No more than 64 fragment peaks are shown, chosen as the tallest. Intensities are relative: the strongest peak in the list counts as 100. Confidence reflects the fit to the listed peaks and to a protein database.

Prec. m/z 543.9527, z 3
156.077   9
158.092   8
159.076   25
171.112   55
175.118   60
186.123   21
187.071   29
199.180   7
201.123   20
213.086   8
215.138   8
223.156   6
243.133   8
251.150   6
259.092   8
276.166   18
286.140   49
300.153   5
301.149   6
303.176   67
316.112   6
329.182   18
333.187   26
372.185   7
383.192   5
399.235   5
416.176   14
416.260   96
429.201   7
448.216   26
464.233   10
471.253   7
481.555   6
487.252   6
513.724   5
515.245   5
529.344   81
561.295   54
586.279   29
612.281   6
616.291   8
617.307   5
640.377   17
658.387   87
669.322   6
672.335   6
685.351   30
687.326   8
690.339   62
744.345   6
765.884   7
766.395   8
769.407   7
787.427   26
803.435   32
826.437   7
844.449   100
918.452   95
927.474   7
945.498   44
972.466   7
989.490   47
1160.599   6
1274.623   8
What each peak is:
mz,ion
175.118,y1
303.176,y2
416.260,y3
529.344,y4
658.387,y5
787.427,y6
844.449,y7
945.498,y8
1274.623,y11
487.252,y13(3+)
765.884,y14(2+)
171.112,b2
471.253,b5
586.279,b6
685.351,b7
972.466,b10
158.092,y1-NH3
399.235,y3-NH3
640.377,y5-H2O
826.437,y7-H2O
159.076,internal TG
186.123,internal GK
187.071,internal GE
201.123,internal VT
215.138,internal EL-CO
243.133,internal EL
259.092,internal EE
301.149,internal GKD
316.112,internal GEE
372.185,internal AGKD
416.176,internal GKDD
Interpretation: VAGKDDVTGEELIQR (0.99)
Modifications: none
Theoretical neutral mass: 1628.8370 Da
Intensity explained: 61%
Backbone bonds with an ion: 13 of 14
Order not shown by the fragments: G3-K4

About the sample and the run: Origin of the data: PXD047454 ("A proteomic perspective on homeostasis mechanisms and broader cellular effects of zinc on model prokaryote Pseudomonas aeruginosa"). The sample was prepared from Pseudomonas aeruginosa PAO1. Recorded for this sample: material: cells; medium: M9 minimal medium; time: 16 h (mid-log phase). Peptides were generated by digestion with trypsin. Spectra from Q Exactive.